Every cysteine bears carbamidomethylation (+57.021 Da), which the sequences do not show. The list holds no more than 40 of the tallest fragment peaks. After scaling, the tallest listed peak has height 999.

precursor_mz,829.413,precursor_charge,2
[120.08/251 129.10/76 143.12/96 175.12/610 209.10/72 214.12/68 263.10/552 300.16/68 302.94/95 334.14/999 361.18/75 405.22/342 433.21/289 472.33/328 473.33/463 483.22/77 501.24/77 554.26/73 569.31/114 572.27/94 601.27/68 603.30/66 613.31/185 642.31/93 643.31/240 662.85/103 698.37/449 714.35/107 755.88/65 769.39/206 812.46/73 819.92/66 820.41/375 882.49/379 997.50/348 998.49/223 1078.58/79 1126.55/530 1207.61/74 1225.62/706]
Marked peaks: [(569.31, "y4"), (698.37, "y5"), (769.39, "y6"), (882.49, "y7"), (997.50, "y8"), (1126.55, "y9"), (1225.62, "y10"), (613.31, "y10²⁺"), (662.85, "y11²⁺"), (755.88, "y13²⁺"), (263.10, "b2"), (334.14, "b3"), (433.21, "b4"), (129.10, "y1-H2O"), (1207.61, "y10-H2O"), (643.31, "b6-H2O"), (405.22, "a4"), (820.41, "precursor-H2O²⁺"), (300.16, "internal DIA"), (120.08, "immonium F")]
Best candidate: FDAVVEDIAERHEK (prob. 0.99)
PTMs: none | Calculated monoisotopic mass: 1656.8107 Da | Matched intensity: 69% | Bond coverage: 10 of 13 | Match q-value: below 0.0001 | Source protein: Protein translocase subunit SecA (secA, Q0RR55) | Precursor neutral mass: 1656.811 Da | Stretches of unproven order: R11-K14

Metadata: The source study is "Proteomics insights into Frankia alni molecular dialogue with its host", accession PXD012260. The sample was obtained from Frankia alni ACN14a. Experimental condition: strain: ACN14a. Proteolytic enzyme: trypsin. The peptides were measured on Q Exactive.